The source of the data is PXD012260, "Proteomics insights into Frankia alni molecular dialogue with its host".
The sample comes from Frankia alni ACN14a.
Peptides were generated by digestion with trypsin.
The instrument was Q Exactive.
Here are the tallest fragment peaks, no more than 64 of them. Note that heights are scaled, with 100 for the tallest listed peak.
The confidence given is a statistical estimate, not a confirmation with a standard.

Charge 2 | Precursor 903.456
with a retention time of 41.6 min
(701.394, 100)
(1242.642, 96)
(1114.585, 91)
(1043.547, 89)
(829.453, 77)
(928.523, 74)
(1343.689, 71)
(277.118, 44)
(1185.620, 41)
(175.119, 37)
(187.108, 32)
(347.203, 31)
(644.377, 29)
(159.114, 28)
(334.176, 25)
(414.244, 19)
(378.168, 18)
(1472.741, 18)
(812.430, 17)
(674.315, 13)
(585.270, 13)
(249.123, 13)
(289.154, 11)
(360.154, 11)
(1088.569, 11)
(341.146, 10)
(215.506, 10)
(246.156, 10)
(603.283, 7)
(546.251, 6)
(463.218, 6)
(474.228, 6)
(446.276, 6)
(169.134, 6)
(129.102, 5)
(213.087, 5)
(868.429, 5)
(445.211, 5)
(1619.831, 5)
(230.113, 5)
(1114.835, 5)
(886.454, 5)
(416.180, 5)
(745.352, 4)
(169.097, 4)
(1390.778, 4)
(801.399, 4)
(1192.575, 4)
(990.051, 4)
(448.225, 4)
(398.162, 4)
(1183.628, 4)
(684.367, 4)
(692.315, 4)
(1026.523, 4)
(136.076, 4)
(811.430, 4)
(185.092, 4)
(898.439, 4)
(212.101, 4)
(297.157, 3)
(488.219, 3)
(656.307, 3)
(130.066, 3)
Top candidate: SVFETGAADVQGPTVTAR
Probability: 99%
Calculated monoisotopic mass: 1804.8955 Da
Intensity explained: 86%
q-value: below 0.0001
Source protein: Oxidoreductase (FRAAL5403, Q0RES0)
Protein's organism: Frankia alni
Precursor neutral mass: 1804.897 Da
Interpreted peaks:
(701.394, 100) = y7
(1242.642, 96) = y13
(1114.585, 91) = y11
(1043.547, 89) = y10
(829.453, 77) = y8
(928.523, 74) = y9
(1343.689, 71) = y14
(277.118, 44) = internal-FE
(1185.620, 41) = y12
(175.119, 37) = y1
(187.108, 32) = b2
(347.203, 31) = y3
(644.377, 29) = y6
(159.114, 28) = a2
(334.176, 25) = b3
(414.244, 19) = ?
(378.168, 18) = internal-FET
(1472.741, 18) = y15
(812.430, 17) = y8-17
(674.315, 13) = b7-18
(585.270, 13) = ?
(249.123, 13) = internal-FE-28
(289.154, 11) = ?
(360.154, 11) = internal-FET-18
(1088.569, 11) = ?
(341.146, 10) = ?
(215.506, 10) = ?
(246.156, 10) = y2
(603.283, 7) = b6-18
(546.251, 6) = b5-18
(463.218, 6) = b4
(474.228, 6) = ?
(446.276, 6) = y4
(169.134, 6) = ?
(129.102, 5) = ?
(213.087, 5) = ?
(868.429, 5) = ?
(445.211, 5) = b4-18
(1619.831, 5) = ?
(230.113, 5) = internal-TGA
(1114.835, 5) = ?
(886.454, 5) = ?
(416.180, 5) = ?
(745.352, 4) = b8-18
(169.097, 4) = b2-18
(1390.778, 4) = ?
(801.399, 4) = y16-18^2
(1192.575, 4) = ?
(990.051, 4) = ?
(448.225, 4) = ?
(398.162, 4) = ?
(1183.628, 4) = ?
(684.367, 4) = y7-17
(692.315, 4) = b7
(1026.523, 4) = y10-17
(136.076, 4) = ?
(811.430, 4) = ?
(185.092, 4) = ?
(898.439, 4) = ?
(212.101, 4) = internal-TGA-18
(297.157, 3) = ?
(488.219, 3) = ?
(656.307, 3) = ?
(130.066, 3) = ?